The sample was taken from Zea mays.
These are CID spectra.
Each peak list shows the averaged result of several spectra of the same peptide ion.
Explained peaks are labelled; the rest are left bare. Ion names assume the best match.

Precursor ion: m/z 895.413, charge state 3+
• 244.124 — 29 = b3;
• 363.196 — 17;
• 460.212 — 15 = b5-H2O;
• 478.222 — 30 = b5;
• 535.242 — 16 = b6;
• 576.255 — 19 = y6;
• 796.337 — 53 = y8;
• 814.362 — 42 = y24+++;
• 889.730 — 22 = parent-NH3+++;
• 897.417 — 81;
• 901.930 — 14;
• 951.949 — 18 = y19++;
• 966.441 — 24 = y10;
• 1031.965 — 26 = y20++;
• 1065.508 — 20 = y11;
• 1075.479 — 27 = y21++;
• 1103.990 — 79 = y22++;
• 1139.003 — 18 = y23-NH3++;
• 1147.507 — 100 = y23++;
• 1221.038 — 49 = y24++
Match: SGVFSGSC(cam)TTNLDHGVVAVGYGAEN(deam)GK (strong, 90%)
Mods: carbamidomethylation on C8 and deamidation on N25; Chemical formula: C113H174N32O42S; Theoretical neutral mass: 2683.2184 Da; Matched intensity: 84%; Order not shown by the fragments: S1-V3, T9-V16, A18-V19, G20-Y21, G22-K27